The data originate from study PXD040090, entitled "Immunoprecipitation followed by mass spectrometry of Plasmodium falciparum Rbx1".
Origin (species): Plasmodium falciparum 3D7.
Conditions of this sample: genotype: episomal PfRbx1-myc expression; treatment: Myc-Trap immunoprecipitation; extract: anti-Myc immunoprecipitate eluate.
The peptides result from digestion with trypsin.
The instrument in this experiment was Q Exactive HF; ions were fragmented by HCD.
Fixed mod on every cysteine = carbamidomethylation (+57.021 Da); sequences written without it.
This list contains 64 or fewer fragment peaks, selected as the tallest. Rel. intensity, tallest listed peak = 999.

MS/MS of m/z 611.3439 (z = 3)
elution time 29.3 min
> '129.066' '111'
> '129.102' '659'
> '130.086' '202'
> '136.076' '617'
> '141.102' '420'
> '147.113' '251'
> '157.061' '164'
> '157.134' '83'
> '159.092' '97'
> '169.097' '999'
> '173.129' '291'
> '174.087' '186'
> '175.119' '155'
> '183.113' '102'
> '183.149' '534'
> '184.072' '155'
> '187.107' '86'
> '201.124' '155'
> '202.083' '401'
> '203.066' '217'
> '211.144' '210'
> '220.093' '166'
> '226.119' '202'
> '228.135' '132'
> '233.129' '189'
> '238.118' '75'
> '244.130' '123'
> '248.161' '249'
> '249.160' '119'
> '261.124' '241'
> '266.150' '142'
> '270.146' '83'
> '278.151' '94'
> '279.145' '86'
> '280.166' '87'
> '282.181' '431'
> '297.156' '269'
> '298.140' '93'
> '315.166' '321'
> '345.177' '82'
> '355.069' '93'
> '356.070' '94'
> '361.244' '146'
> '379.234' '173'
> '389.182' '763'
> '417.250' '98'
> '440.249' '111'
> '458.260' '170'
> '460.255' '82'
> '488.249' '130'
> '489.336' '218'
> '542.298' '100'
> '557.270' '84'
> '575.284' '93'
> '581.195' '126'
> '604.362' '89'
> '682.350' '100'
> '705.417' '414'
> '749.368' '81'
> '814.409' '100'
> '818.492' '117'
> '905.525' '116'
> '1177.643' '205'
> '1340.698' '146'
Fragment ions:
129.102  y1-H2O
130.086  y1-NH3
136.076  immonium Y
147.113  y1
183.149  a2
211.144  b2
248.161  y2
266.150  internal PPA
282.181  internal PAL
297.156  internal NSL-H2O
315.166  internal NSL
345.177  internal TDK
361.244  y3
379.234  b4
458.260  internal LTDK
489.336  y4
542.298  internal PPALY
604.362  y5
705.417  y6
818.492  y7
905.525  y8
1177.643  y11
1340.698  y12
Peptide call: LPPALYGTNSLTDKLTK
ID confidence: almost certain
Modifications: none | Share of listed intensity explained: 45% | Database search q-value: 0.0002 | Protein match: Dynamin-like protein (PF3D7_1145400, Q8IHR4) | Residues: 274-290 | Taxon: Plasmodium falciparum | Neutral mass: 1831.010 Da